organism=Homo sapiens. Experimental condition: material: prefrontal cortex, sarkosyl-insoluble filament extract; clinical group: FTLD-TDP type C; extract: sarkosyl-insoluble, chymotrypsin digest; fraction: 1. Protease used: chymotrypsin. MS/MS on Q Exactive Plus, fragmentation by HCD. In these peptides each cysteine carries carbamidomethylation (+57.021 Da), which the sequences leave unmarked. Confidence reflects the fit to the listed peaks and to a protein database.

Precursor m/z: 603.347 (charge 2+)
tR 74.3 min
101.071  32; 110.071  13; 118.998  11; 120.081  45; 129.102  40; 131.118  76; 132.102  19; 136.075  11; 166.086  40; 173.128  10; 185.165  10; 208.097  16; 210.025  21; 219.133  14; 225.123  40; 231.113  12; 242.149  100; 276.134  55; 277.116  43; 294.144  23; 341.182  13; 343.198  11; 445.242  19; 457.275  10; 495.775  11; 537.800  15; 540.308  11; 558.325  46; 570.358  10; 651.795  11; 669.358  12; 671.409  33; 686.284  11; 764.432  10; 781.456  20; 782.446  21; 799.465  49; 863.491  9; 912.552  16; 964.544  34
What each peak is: y1 (166.086); y2 (294.144); y7 (863.491); y8 (964.544); b2 (242.149); b3 (343.198); b7 (799.465); b8 (912.552); y2-H2O (276.134); y2-NH3 (277.116); y9-H2O^2 (537.800); b2-NH3 (225.123); b6-NH3 (669.358); b7-H2O (781.456); b7-NH3 (782.446); internal-TSQK (445.242); internal-SQKI (457.275); imm(Q) (101.071); imm(F) (120.081)
Match: LQTSQKIIQF
How sure: very strong, 99%
Molecular formula: C55H92N14O16
Theoretical neutral mass: 1204.6816 Da
Share of listed intensity explained: 59%
Cleavages seen: 5 of 9
Protein: Ethanolamine-phosphate cytidylyltransferase (PCYT2, Q99447)
Residues: 194-203
Observed mass: 1204.679 Da
Stretches of unproven order: L1-Q2, S4-I7